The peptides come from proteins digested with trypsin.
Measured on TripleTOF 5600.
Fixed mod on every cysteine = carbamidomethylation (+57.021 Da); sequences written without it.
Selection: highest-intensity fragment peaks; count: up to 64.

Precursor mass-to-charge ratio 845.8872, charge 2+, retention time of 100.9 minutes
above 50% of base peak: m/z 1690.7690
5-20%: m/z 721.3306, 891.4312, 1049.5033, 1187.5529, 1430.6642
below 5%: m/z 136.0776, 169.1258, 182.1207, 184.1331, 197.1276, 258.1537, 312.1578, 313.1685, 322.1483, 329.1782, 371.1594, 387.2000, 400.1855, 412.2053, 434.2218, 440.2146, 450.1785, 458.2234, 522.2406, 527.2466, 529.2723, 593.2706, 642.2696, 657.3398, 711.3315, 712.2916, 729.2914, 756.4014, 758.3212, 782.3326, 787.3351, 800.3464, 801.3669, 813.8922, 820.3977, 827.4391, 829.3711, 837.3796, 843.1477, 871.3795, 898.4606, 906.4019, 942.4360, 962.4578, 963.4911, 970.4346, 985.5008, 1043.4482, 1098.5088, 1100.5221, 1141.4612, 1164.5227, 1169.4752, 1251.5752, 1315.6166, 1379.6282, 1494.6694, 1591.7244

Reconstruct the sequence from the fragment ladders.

Precursor m/z = 845.8872, charge = 2+, neutral mass = 1689.760 Da.

y ions, from the C-terminus, starting at water plus a proton (19.018):
y2 322.1483: +303.1305 = maybe M(+15.99) + R; order not shown
y4 522.2406: +200.0923 = maybe A + E; order not shown
y5 593.2706: +71.0300 = A
y6 721.3306: +128.0600 = Q
y7 820.3977: +99.0671 = V
y8 891.4312: +71.0335 = A
y9 962.4578: +71.0266 = A
y10 1049.5033: +87.0455 = S
y11 1164.5227: +115.0194 = D
y13 1379.6282: +215.1055 = maybe N + T, or Q + S; order not shown
y14 1494.6694: +115.0412 = D
Last y ion to whole peptide (MH+): 196.10 = a gap that this step does not resolve

We read the b series from the N-terminus, starting from a proton (1.007):
b2 197.1276: +196.1203 = maybe P + V; order not shown
b3 312.1578: +115.0302 = D
b4 440.2146: +128.0568 = Q
b5 527.2466: +87.0320 = S
b6 642.2696: +115.0230 = D
b7 729.2914: +87.0218 = S
b8 800.3464: +71.0550 = A
b9 871.3795: +71.0331 = A
b10 970.4346: +99.0551 = V
b11 1098.5088: +128.0742 = Q

Reading, N- to C-terminus: [gap 196.1203]DQSDSAAVQA[gap 200.0923][gap 303.1305] (unresolved stretches are given as masses).

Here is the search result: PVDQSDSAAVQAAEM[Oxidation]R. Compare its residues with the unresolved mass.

- PV: calculated 196.121, observed 196.1203
- AE: calculated 200.080, observed 200.0923
- M[Oxidation]R: calculated 303.137, observed 303.1305
The peptide's calculated mass is 1689.763 Da.

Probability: 99%
Matched peaks:
ion	m/z
y2+	322.1483
y4+	522.2406
y5+	593.2706
y6+	721.3306
y7+	820.3977
y8+	891.4312
y9+	962.4578
y10+	1049.5033
y11+	1164.5227
y12+	1251.5752
y13+	1379.6282
y14+	1494.6694
b2+	197.1276
b3+	312.1578
b4+	440.2146
b5+	527.2466
b6+	642.2696
b7+	729.2914
b8+	800.3464
b9+	871.3795
b10+	970.4346
b11+	1098.5088
y2-CH4SO+	258.1537
y3-CH4SO+	387.2000
y5-CH4SO+	529.2723
y7-CH4SO+	756.4014
y8-CH4SO+	827.4391
y10-CH4SO+	985.5008
y13-CH4SO+	1315.6166
b7-NH3+	712.2916
b8-H2O+	782.3326
prec-CH4SO++	813.8922
prec-NH3++	837.3796
prec+	1690.7690
int. QAAE	400.1855